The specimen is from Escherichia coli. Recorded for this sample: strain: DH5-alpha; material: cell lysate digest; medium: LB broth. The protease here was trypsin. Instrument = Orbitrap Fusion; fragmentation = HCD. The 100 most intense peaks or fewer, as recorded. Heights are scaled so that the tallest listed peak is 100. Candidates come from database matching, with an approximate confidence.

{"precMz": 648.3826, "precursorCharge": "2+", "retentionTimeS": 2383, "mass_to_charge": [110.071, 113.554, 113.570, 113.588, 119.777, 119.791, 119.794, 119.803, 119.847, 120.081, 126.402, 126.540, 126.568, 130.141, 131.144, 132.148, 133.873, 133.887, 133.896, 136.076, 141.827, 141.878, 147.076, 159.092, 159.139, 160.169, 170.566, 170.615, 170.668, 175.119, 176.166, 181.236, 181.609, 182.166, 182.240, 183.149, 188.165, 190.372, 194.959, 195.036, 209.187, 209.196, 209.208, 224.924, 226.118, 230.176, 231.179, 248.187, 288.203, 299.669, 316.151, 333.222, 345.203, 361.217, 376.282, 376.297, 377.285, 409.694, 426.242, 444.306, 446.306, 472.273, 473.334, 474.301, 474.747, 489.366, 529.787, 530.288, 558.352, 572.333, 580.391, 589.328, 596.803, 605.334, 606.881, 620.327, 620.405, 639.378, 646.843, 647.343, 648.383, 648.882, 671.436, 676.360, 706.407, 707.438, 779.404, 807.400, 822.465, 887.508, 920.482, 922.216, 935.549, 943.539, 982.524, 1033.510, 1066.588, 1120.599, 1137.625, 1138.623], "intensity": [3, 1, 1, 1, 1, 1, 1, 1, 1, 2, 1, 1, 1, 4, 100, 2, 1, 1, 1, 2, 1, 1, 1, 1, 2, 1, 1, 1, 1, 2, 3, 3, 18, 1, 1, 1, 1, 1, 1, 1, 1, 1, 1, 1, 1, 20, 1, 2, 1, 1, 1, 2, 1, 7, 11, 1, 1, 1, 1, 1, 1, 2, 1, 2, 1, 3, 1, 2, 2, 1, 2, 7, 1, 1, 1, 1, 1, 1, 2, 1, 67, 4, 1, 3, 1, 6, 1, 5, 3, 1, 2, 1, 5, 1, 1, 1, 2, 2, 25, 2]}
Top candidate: [+229.1629]-MLDSMIK[+229.1629]
Conf.: very high, 99%
Other candidates: none found
Mods: a TMT 6/10/11-plex tag on the N-terminus and a TMT 6/10/11-plex tag on K7; Chemical formula: C51[13C]8H104N10[15N]2O15S2; Calculated mass: 1294.7395 Da; Explained intensity: 61%; Backbone bonds with an ion: 6 of 6; Protein match: Pyruvate kinase I (pykF, P0AD62); Organism: Escherichia coli; Termini: one end was not made by the enzyme
What each peak is:
| m/z | ion |
|---|---|
| 376.282 | y1 |
| 489.366 | y2 |
| 620.405 | y3 |
| 707.438 | y4 |
| 822.465 | y5 |
| 935.549 | y6 |
| 361.217 | b1 |
| 474.301 | b2 |
| 589.328 | b3 |
| 676.360 | b4 |
| 807.400 | b5 |
| 920.482 | b6 |
| 333.222 | a1 |
| 446.306 | a2 |
| 779.404 | a5 |
| 639.378 | parent-H2O^2+ |
| 648.383 | parent^2+ |
| 316.151 | internal-LDS |
| 130.141 | tag reporter |
| 131.144 | tag reporter |
| 132.148 | tag reporter 13C |
| 377.285 | y1 13C |
| 648.882 | parent^2+ 13C |